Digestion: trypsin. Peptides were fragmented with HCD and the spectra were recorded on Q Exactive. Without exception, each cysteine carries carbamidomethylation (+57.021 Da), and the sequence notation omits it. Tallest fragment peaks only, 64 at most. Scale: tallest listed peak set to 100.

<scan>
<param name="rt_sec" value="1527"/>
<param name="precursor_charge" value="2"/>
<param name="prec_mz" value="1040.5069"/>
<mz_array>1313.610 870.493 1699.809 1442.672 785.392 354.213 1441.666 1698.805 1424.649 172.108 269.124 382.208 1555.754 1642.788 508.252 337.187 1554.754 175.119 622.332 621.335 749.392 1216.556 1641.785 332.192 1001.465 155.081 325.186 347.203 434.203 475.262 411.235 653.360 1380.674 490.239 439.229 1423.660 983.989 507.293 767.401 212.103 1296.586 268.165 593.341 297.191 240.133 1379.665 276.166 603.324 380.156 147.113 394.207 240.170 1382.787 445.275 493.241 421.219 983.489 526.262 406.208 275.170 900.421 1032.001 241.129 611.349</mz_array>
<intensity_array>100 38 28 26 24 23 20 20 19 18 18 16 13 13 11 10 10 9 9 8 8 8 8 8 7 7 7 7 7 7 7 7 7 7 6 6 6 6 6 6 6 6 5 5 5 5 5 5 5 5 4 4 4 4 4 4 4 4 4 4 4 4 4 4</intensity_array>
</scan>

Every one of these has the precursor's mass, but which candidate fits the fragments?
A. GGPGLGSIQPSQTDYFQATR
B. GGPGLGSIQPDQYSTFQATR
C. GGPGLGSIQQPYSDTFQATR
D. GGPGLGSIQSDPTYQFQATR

Choice A, GGPGLGSIQPSQTDYFQATR. Matched fragment ions of the b and y series: 21 for A, 18 for B, 17 for C and 17 for D.

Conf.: 99%
Assignments: y11 (1313.610), y15 isotope (1699.809), y12 isotope (1442.672), y6 (785.392), a5 (354.213), y12 (1441.666), y15 (1698.805), y12-NH3 (1424.649), b4 (269.124), b5 (382.208), y13 isotope (1555.754), y14 isotope (1642.788), b7-H2O (508.252), y13 (1554.754), y1 (175.119), y5 (622.332), b8-H2O (621.335), b9-H2O (749.392), y10 (1216.556), y14 (1641.785), y8 (1001.465), int(GP) (155.081), int(GPGL) (325.186), y3 (347.203), y4 (475.262), a6 (411.235), b6 (439.229), y12-H2O (1423.660), y18++ isotope (983.989), b9 (767.401), b3 (212.103), y11-NH3 (1296.586), int(PGL) (268.165), y2 (276.166), b6-H2O (421.219), y18++ (983.489), b7 (526.262), y7 (900.421), precursor-NH3++ (1032.001), a4 (241.129)